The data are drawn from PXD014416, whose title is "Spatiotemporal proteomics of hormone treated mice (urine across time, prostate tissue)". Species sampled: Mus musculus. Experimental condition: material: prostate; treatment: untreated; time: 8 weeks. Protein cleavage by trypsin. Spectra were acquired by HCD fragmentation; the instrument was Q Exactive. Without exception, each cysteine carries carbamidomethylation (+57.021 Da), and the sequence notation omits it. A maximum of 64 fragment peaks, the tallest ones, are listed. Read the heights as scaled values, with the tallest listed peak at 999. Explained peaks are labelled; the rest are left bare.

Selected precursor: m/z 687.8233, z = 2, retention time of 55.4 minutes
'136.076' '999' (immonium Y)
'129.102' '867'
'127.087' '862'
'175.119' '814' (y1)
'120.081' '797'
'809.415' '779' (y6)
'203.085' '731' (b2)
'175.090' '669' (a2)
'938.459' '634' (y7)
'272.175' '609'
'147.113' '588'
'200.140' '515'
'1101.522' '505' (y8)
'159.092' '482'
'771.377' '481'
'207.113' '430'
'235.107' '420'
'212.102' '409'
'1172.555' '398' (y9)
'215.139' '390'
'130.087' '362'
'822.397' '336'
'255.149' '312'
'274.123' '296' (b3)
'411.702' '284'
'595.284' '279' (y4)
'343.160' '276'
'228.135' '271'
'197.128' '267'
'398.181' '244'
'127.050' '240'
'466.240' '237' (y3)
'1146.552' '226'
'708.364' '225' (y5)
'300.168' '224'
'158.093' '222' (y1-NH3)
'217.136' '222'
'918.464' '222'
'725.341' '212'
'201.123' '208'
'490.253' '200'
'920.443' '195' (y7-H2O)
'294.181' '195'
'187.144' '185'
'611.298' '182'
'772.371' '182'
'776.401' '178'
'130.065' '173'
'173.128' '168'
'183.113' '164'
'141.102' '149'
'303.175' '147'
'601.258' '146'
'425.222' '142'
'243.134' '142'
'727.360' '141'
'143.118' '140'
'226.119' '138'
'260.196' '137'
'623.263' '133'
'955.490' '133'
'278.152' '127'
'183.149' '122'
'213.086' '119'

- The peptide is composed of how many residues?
  Number of residues: 11.

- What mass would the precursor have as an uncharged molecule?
  1373.632 Da, from (m/z − 1.00728) × 2.

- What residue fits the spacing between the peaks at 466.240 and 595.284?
  For a gap of 129.044, the match is glutamate (E), with residue mass 129.043.

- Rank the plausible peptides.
  AMAYETLEQYR (almost certain)

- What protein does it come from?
  Sperm-associated antigen 1 (Spag1, Q80ZX8), residues 513 to 523.

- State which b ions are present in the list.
  b2 and b3.

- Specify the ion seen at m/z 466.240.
  The ion observed at m/z 466.240 is y3. It represents the last 3 residues (QYR), charge 1+.